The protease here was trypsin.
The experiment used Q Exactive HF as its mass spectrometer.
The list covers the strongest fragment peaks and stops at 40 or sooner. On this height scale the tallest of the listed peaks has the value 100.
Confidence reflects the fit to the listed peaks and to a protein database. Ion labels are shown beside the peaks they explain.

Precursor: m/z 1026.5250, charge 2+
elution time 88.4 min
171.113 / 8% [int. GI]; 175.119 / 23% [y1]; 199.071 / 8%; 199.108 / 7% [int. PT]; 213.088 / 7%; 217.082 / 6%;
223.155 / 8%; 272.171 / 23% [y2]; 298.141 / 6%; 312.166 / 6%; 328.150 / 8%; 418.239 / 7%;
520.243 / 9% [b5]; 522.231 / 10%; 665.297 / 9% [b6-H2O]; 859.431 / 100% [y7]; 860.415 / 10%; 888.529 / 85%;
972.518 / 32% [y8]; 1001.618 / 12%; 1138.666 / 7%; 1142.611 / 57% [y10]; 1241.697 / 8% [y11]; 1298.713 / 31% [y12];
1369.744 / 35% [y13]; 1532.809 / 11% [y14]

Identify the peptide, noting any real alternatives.
EFTAAYAGVGILPPTYEPR (99%)

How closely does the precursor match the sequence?
The calculated m/z is 1026.5255, so the error is -0.5 ppm.

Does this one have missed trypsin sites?
No.

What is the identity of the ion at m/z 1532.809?
Ion y14 is the peak at m/z 1532.809: the last 14 residues (YAGVGILPPTYEPR), charge 1+.

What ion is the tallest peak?
The ion y7 gives the peak at m/z 859.431; it corresponds to the last 7 residues (PPTYEPR), charge 1+.